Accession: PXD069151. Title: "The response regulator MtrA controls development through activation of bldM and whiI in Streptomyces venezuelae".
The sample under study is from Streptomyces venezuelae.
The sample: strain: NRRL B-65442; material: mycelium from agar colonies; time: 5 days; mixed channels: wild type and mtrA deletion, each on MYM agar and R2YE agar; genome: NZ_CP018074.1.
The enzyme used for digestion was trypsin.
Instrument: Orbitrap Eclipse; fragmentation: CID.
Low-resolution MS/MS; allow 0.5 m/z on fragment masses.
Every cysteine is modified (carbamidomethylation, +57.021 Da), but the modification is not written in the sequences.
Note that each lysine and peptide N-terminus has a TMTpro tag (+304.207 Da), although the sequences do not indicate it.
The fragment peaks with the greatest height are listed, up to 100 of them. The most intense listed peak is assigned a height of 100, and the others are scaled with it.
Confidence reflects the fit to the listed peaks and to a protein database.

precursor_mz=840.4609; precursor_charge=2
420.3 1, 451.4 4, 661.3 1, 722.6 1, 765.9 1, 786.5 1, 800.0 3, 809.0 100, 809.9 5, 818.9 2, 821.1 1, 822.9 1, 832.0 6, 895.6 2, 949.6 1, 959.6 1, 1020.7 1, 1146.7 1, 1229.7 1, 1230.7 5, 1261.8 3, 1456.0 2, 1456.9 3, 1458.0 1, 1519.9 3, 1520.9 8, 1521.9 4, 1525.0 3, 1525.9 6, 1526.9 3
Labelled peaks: [(451.4, "y1"), (1229.7, "b8")]
Shortlist:
* TEM(ox)FETGLK [0.90]
PTMs: oxidation on M3
Molecular formula: C62[13C]14H124N12[15N]4O23S
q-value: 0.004
Source protein: ATP synthase subunit beta (atpD, A0A5P2BWJ4)
Location: 140-148
Organism: Streptomyces venezuelae